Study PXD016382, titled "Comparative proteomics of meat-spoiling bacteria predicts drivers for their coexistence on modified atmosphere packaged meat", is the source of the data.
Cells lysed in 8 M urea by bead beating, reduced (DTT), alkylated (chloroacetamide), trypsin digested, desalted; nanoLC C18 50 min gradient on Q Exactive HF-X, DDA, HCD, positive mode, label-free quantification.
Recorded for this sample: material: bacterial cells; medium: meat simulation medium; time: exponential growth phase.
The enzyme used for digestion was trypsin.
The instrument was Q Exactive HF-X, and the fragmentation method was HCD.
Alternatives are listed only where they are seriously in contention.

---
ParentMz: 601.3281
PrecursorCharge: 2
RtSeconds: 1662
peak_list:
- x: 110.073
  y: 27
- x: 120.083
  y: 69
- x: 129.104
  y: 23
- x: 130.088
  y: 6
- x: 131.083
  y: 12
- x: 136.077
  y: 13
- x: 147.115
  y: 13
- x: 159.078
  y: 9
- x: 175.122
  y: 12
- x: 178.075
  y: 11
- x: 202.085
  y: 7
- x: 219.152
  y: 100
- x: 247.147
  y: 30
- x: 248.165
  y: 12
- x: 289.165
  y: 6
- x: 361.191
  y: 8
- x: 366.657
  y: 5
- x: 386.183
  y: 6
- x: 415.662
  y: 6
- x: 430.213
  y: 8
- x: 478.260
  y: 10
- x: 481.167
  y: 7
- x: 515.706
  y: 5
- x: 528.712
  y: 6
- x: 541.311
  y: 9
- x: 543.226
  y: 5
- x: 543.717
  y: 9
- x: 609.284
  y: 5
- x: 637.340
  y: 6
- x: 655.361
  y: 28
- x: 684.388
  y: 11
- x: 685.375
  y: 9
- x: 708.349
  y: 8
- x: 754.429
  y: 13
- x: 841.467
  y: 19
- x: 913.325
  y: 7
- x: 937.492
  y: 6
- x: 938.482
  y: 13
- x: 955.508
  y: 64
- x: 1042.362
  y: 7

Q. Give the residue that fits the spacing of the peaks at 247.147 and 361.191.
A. The match is asparagine (N): gap 114.044, residue mass 114.043.

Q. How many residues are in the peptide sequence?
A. Length: 11 residues.

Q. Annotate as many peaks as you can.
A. 147.115 -> y(1); 248.165 -> y(2); 541.311 -> y(5); 655.361 -> y(6); 754.429 -> y(7); 841.467 -> y(8); 955.508 -> y(9); 478.260 -> y(9)(2+); 247.147 -> b(2); 361.191 -> b(3); 129.104 -> y(1)-H2O; 130.088 -> y(1)-NH3; 937.492 -> y(9)-H2O; 938.482 -> y(9)-NH3; 430.213 -> b(4)-H2O; 219.152 -> a(2); 202.085 -> internal NS; 110.073 -> imm. H; 120.083 -> imm. F

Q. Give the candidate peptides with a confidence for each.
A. {"FVNSVNGHVTK": 0.99}

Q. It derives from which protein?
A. GTP diphosphokinase (KII88_00940, A0AB35FWK3, Leuconostoc gelidum), residues 696 to 706; number of other genes with the same peptide: 2.

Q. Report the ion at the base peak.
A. The peak at m/z 219.152 belongs to a(2), i.e. the first 2 residues (FV), charge 1+, minus CO.

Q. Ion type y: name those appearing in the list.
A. y1, y2, y5, y6, y7, y8 and y9.

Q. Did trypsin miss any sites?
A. Zero.